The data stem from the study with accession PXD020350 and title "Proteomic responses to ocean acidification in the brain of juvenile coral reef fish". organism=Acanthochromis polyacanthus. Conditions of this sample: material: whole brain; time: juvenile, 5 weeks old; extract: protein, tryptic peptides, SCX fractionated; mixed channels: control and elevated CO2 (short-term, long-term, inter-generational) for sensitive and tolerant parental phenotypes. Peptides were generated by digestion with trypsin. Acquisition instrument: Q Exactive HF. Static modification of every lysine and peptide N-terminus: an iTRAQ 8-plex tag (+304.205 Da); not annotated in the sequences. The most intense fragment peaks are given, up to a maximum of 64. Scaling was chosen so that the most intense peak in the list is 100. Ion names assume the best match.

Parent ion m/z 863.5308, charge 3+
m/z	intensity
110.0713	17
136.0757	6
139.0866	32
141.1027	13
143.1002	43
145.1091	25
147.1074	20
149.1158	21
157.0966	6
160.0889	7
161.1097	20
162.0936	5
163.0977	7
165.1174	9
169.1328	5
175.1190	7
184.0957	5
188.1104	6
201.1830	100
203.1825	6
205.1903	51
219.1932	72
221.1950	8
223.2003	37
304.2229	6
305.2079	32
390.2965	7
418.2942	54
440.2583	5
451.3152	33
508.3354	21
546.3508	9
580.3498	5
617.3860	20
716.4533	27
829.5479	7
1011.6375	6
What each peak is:
- y1, 451.3152
- y2, 508.3354
- b1, 418.2942
- b2, 546.3508
- b3, 617.3860
- b4, 716.4533
- b5, 829.5479
- b7-18, 1011.6375
- a1, 390.2965
- imm(Y), 136.0757
- intact tag, 305.2079
Peptide candidates:
1. IQAVITVLDYDKIGK, 99%
Modified residues: only the fixed ones
Explained intensity: 29%